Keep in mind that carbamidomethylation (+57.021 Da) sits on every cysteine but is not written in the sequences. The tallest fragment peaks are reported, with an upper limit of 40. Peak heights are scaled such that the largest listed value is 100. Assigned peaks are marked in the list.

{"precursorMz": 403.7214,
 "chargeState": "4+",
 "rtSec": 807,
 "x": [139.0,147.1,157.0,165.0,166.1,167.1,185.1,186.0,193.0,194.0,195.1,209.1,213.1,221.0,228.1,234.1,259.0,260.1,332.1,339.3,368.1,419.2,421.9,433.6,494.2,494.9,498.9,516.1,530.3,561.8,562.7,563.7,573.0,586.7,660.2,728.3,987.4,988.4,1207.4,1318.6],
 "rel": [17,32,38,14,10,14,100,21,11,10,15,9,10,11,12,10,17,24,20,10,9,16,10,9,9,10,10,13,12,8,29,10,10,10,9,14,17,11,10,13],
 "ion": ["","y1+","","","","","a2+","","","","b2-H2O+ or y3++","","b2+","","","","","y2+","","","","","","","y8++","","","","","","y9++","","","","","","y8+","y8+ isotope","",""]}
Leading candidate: IVQM[Oxidation]HANKREEIK
Confidence: 0.99
Alternative assignments: none in contention
Share of listed intensity explained: 38% | Bond coverage: 5 of 12 | Taxon: Escherichia coli | Neutral mass: 1610.856 Da

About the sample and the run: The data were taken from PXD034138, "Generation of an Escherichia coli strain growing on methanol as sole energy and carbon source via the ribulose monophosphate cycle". The sample analysed here came from Escherichia coli. Sample conditions: material: cells. The sample was digested using trypsin. Instrument of acquisition: Orbitrap Fusion Lumos. MS2 resolution: low (0.5 m/z tolerance).